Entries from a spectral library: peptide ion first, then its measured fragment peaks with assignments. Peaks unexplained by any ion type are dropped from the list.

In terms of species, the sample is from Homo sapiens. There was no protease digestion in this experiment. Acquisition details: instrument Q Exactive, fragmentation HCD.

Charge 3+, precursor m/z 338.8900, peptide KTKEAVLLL
(132.10 100.0) (y1)
(185.16 5.8) (int(VL-28))
(213.16 3.3) (int(VL))
(227.18 2.2) (y2-18)
(230.15 3.7) (b2)
(245.19 3.5) (y2)
(329.20 11.6) (b6^2+)
(358.24 2.7) (b3)
(376.74 2.0) (b7-18^2+)
(385.74 10.5) (b7^2+)
(428.25 2.5) (int(KEAV))
(469.28 2.2) (b4-18)
(487.29 2.3) (b4)
(540.31 2.3) (b5-18)
(558.32 12.1) (b5)
(629.40 5.3) (a6)
(639.38 3.6) (b6-18)
(640.37 2.3) (b6-17)
(657.39 26.7) (b6)
(742.48 7.4) (a7)
(752.47 6.2) (b7-18)
(753.46 2.7) (b7-17)
(770.48 54.2) (b7)
How sure: 99%